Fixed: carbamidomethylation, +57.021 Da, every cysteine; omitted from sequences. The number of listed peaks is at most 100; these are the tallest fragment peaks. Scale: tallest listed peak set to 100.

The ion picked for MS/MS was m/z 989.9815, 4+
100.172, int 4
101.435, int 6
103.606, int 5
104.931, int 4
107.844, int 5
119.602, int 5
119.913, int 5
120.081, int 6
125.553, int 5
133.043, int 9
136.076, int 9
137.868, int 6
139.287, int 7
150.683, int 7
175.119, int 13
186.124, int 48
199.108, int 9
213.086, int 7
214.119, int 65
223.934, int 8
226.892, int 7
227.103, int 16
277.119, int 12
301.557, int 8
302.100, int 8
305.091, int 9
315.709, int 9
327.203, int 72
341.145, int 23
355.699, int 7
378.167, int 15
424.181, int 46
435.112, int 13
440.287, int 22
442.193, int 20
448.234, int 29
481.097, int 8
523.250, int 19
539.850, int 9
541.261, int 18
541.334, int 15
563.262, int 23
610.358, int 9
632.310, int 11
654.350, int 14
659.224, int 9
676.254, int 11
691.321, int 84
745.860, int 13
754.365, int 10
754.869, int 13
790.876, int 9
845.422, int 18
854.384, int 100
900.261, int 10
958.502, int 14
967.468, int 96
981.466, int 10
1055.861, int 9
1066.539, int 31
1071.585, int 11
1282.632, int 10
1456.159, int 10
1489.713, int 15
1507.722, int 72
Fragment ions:
- 175.12: y1 +R
- 448.23: y3 +CL
- 563.26: y4 +D
- 691.32: y6 +GA
- 854.38: y7 +Y
- 967.47: y8 +I
- 1066.54: y9 +V
- 1507.72: y13
- 754.37: y13++
- 214.12: b2 +NV
- 327.20: b3 +I
- 440.29: b4 +L
- 541.33: b5 +T
- 845.42: b8 +SGC
- 958.50: b9 +I
- 1071.59: b10 +I
- 632.31: y11-H2O++
- 1489.71: y13-H2O
- 610.36: b6-H2O
- 186.12: a2
- 199.11: int PE-CO
- 227.10: int PE
- 277.12: int FE
- 305.09: int SGC
- 341.15: int PEN
- 378.17: int TFE
- 435.11: int CCN
- 442.19: int PENT
- 541.26: int PENTV
- 654.35: int PENTVI
- 120.08: F immonium
- 133.04: C(cam) immonium
- 136.08: Y immonium
- 754.87: y13++ isotope
ID: NVILTSGCIIGACCNLNTFEVIPENTVIYGADCLR - very likely
Monoisotopic mass: 3955.8941 Da; Precursor error: +0.7 ppm; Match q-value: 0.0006; From protein: Dynactin subunit 6 (DCTN6, O00399); Protein positions: 116-150; Taxon: Homo sapiens; Order not shown by the fragments: N1-V2, S6-C8, G11-I22, P23-T26, G30-A31, C33-L34

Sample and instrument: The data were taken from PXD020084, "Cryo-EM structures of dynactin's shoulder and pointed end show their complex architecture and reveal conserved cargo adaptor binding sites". Sample origin: Homo sapiens. Conditions of this sample: run type: fraction series; material: purified dynactin complex from brain; treatment: BS3 crosslinking; dose: 1.5 mM BS3; time: 2 hours crosslinking at 4 °C; extract: strong cation exchange crosslink enrichment; fraction: SCX fractions 24-27. The digesting enzyme was trypsin. Spectra from Orbitrap Fusion Lumos.